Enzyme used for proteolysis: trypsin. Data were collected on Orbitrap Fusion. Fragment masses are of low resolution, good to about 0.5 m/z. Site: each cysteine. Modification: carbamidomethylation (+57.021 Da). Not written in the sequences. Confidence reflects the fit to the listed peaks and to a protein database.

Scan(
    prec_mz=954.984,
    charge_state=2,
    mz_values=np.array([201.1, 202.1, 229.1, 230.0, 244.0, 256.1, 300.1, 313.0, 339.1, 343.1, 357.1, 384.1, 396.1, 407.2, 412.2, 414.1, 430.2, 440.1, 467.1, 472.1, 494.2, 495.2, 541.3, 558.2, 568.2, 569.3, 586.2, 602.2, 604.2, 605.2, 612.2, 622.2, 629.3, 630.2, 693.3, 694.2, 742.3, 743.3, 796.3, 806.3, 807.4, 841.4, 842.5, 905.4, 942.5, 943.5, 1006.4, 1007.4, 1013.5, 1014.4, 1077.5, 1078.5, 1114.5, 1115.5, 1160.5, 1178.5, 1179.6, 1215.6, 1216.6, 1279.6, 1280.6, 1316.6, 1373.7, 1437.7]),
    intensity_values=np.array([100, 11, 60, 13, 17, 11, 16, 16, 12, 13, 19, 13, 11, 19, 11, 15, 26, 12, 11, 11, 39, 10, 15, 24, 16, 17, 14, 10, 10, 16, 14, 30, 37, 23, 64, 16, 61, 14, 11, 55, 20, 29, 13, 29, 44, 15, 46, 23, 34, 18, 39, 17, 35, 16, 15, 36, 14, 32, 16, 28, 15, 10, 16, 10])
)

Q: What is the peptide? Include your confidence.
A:
1) DIAGDGTTTATVLAQSM(+15.99)IK (99%)

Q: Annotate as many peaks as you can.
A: {"y3": 407.2, "y4": 494.2, "y5": 622.2, "y6": 693.3, "y7": 806.3, "y8": 905.4, "y9": 1006.4, "y10": 1077.5, "y11": 1178.5, "y12": 1279.6, "y14": 1437.7, "b2": 229.1, "b3": 300.1, "b4": 357.1, "b5": 472.1, "b7": 630.2, "y5-H2O": 604.2, "y5-NH3": 605.2, "y11-H2O": 1160.5, "b4-H2O": 339.1, "b7-H2O": 612.2, "a2": 201.1, "a7": 602.2, "y4 M+1": 495.2, "y6 M+1": 694.2, "y7 M+1": 807.4, "y9 M+1": 1007.4, "y10 M+1": 1078.5, "y11 M+1": 1179.6, "y12 M+1": 1280.6}

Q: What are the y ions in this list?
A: y3, y4, y5, y6, y7, y8, y9, y10, y11, y12 and y14.